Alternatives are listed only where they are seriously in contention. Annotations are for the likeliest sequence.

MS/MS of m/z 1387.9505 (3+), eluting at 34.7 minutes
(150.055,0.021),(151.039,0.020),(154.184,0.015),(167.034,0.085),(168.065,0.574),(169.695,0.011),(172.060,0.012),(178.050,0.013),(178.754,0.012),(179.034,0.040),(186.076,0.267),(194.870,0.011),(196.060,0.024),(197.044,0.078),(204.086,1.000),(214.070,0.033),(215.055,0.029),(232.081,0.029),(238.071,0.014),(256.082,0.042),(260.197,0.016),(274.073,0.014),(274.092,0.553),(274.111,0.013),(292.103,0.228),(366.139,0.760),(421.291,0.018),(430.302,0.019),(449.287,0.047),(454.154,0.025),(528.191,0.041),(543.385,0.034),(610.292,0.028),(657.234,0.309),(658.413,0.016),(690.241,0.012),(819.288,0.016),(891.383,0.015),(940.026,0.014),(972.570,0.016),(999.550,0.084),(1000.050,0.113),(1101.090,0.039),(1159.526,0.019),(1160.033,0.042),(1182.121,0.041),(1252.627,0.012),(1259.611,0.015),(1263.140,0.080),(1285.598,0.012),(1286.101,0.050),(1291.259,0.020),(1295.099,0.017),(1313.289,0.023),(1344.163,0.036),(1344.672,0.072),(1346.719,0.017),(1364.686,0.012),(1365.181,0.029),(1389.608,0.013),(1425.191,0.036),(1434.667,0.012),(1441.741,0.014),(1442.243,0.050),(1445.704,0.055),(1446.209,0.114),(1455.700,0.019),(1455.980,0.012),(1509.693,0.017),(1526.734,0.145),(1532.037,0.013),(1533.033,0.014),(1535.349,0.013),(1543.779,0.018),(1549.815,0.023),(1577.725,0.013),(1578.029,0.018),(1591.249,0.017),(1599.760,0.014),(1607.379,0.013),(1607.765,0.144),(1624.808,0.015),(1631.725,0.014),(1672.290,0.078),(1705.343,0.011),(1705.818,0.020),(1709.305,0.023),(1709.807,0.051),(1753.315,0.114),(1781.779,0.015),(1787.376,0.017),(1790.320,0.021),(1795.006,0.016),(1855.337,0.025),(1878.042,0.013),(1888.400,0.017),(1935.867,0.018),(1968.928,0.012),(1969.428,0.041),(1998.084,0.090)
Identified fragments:
260.197: y2 +IK
430.302: y4 +GL
543.385: y5 +I
658.413: y6 +D
972.570: y9 +SQV
1346.719: y12 +PNY
449.287: b4
1252.627: b11
421.291: a4
168.065: HexNAc-2H2O
186.076: HexNAc-H2O
204.086: HexNAc
274.092: NeuAc-H2O
292.103: NeuAc
366.139: HexHexNAc
528.191: Hex2HexNAc
657.234: HexHexNAcNeuAc
999.550: Y1^2
1101.090: Y2^2
1182.121: Y3^2
1263.140: Y4^2
1344.163: Y5^2
1795.006: Y0
1998.084: Y1
1000.050: Y1^2 iso1
1344.672: Y5^2 iso1
Peptide candidates:
  VVLHPN[+2366.8253]YSQVDIGLIK - 90%
Formula: C173H281N27O89
Theoretical neutral mass: 4160.8292 Da
Precursor error: +0.1 ppm
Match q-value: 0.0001
Precursor neutral mass: 4160.830 Da
Order taken from the database: V1-H4, P5-Y7, S8-V10, G13-L14, I15-K16

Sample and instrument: Conditions of this sample: material: plasma. Proteins were cut into peptides with trypsin. MS/MS fragmentation: HCD.